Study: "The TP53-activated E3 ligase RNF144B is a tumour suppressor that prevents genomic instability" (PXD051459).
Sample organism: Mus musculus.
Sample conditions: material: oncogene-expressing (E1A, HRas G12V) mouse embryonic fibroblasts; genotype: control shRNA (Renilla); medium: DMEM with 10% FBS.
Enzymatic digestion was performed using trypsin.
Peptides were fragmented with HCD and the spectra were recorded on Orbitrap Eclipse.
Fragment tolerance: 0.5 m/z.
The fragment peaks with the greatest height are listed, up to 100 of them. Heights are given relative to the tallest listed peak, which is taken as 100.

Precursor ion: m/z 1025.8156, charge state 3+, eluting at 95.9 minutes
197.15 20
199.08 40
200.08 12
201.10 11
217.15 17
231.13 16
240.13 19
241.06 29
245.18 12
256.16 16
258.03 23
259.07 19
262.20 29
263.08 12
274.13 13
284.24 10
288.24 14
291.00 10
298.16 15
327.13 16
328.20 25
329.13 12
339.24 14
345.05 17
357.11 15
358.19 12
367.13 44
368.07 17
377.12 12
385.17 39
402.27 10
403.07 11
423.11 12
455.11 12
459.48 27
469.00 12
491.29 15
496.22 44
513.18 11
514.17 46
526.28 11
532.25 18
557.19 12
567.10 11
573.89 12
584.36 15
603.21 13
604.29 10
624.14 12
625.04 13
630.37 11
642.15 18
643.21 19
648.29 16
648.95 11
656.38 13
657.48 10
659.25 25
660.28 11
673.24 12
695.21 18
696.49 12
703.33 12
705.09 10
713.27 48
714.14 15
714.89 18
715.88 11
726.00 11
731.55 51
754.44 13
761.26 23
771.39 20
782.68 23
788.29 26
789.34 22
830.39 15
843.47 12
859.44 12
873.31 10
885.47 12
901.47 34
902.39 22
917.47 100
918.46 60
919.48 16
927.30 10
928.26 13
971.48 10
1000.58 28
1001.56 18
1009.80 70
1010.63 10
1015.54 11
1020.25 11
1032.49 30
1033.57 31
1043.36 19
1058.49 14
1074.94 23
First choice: EEGSEQAPVMSEDELVSIIDGVLRDDDK, probability 0.99
PTMs: none
Formula: C127H207N33O53S
Calculated mass: 3074.4238 Da
Cleavages seen: 11 of 27
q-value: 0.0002
From protein: Multiple coagulation factor deficiency protein 2 homolog (Mcfd2, Q8K5B2)
Residues: 102-129
Species: Mus musculus
Measured neutral mass: 3074.425 Da
Residues the ladder does not order: E1-S4, Q6-V9, S11-E12, D13-I19, G21-V22, R24-D25, D27-K28
Fragment ions: 231.13 = a2, 241.06 = b2-18, 262.20 = y2, 298.16 = b3-18, 377.12 = y3, 385.17 = b4-18, 403.07 = b4, 514.17 = b5-18 or y14-18^3, 532.25 = b5, 648.29 = y5, 713.27 = b7-18, 714.14 = b7-18 M+1, 761.26 = y6, 901.47 = y16^2, 917.47 = y8, 918.46 = y8 M+1, 927.30 = b9, 1009.80 = y18^2, 1032.49 = y9, 1058.49 = b10, 1074.94 = y19^2